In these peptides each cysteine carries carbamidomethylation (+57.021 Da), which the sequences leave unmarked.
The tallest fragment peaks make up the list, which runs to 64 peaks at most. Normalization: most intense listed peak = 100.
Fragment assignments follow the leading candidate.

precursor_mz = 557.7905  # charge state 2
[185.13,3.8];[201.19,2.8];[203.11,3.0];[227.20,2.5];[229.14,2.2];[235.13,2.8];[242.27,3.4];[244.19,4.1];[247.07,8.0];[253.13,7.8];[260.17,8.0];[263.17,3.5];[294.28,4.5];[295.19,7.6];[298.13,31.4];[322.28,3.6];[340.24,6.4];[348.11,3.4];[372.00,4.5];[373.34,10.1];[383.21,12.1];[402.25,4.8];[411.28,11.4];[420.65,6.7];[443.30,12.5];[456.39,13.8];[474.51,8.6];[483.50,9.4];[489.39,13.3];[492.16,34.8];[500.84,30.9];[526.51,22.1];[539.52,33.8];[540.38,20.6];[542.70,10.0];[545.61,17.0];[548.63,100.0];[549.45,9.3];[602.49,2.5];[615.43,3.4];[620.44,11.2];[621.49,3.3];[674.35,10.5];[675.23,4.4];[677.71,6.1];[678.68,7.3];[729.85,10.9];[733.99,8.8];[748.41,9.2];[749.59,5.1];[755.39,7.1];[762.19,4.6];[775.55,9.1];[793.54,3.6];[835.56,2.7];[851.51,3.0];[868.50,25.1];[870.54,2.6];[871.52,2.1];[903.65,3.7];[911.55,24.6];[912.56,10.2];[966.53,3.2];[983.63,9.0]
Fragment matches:
229.14 y2-H2O
247.07 y2
322.28 b3-H2O
340.24 b3
489.39 y4
492.16 b9++ or y9-H2O++
500.84 y9++
548.63 parent-H2O++
674.35 y6
675.23 y6 M+1
755.39 b7
775.55 y7
851.51 b8-NH3
868.50 b8
903.65 y8
966.53 b9-NH3
983.63 b9
Top candidate: NPQTGKEIDI
Probability: 0.99
Monoisotopic mass: 1113.5666 Da
Precursor mass error: -0.1 ppm
Share of listed intensity explained: 40%
Cleavages seen: 8 of 9
Measured neutral mass: 1113.566 Da
Stretches of unproven order: G5-K6

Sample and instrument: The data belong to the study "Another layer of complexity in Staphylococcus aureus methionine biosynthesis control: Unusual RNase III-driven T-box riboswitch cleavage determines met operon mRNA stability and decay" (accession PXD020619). Origin (species): Staphylococcus aureus subsp. aureus str. Newman. Sample conditions: strain: Newman; material: cells; medium: chemically defined medium without methionine; treatment: methionine addition after methionine deprivation; dose: 10 mM methionine. Protease: trypsin. MS2 resolution: low (0.5 m/z tolerance).